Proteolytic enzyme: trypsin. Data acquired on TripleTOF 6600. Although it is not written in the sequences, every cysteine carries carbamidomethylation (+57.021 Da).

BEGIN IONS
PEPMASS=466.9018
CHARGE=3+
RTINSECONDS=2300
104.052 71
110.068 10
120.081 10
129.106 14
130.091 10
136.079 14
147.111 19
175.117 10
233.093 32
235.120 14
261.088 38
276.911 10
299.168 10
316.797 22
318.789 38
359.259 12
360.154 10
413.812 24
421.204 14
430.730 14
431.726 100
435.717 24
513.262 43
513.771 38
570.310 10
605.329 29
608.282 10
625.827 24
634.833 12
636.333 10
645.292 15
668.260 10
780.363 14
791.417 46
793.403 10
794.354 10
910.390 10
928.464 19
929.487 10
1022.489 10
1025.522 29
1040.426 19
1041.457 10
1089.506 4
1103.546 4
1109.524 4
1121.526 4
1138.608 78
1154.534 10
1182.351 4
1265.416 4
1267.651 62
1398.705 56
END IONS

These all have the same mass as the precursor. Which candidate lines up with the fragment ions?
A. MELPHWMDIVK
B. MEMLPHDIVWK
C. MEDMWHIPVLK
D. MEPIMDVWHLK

A fits best. The matched b and y ions number 13 for A, 4 for B, 6 for C and 5 for D.

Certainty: 0.99
Ion assignments: 104.052 [immonium M], 110.068 [immonium H], 147.111 [y1], 233.093 [a2], 261.088 [b2], 359.259 [y3], 360.154 [internal MDI], 513.262 [y8++], 605.329 [y5], 608.282 [b5], 625.827 [y10-NH3++], 791.417 [y6], 794.354 [b6], 928.464 [y7], 1025.522 [y8], 1040.426 [b8], 1138.608 [y9], 1267.651 [y10]